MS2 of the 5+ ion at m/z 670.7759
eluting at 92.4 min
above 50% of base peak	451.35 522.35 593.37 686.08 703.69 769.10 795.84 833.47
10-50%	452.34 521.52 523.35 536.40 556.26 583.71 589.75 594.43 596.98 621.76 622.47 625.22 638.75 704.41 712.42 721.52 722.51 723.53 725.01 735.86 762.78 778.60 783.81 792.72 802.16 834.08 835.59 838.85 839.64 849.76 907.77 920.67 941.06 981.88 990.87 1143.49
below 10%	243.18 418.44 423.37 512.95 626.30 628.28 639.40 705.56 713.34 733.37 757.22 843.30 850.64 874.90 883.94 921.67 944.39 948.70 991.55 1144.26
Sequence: [+304.2054]-AVM[+15.9949]DHISDSFLETNVPLLVLIEAAK[+304.2054]
P(correct): 98%
Modifications: an iTRAQ 8-plex tag on the N-terminus, oxidation on M3 and an iTRAQ 8-plex tag on K25
Elemental formula: C137[13C]14H249N35[15N]2O45S
Calculated monoisotopic mass: 3348.8464 Da
Mass error: -1.0 ppm
Explained intensity: 53%
Backbone bonds with an ion: 14 of 24
Protein: Catenin alpha-2 (Ctnna2, A0ABK0LFY4)
Location: 396-420
Observed mass: 3348.843 Da
Residues the ladder does not order: A1-M3, D4-S9, P16-V19
Explained peaks:
| m/z | ion |
|---|---|
| 451.35 | y1 |
| 522.35 | y2 |
| 593.37 | y3 |
| 722.51 | y4 |
| 835.59 | y5 |
| 418.44 | y5^2 |
| 948.70 | y6 |
| 686.08 | y10^2 |
| 792.72 | y12^2 |
| 843.30 | y13^2 |
| 907.77 | y14^2 |
| 622.47 | b3 |
| 638.75 | b9^2 |
| 712.42 | b10^2 |
| 769.10 | b11^2 |
| 833.47 | b12^2 |
| 883.94 | b13^2 |
| 941.06 | b14^2 |
| 990.87 | b15^2 |
| 704.41 | y4-18 |
| 874.90 | b13-18^2 |
| 452.34 | y1 iso1 |
| 523.35 | y2 iso1 |
| 705.56 | y4-18 iso1 |
| 723.53 | y4 iso1 |

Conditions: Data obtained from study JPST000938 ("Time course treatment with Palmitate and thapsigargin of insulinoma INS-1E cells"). The material is from Rattus rattus. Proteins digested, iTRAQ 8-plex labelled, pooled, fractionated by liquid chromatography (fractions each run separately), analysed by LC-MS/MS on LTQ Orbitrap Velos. Sample conditions: material: INS-1E insulinoma cells; strain: INS-1E. Proteins were proteolysed with trypsin. Spectra were acquired by CID fragmentation; the instrument was LTQ Orbitrap Velos. Low-resolution MS/MS; allow 0.5 m/z on fragment masses.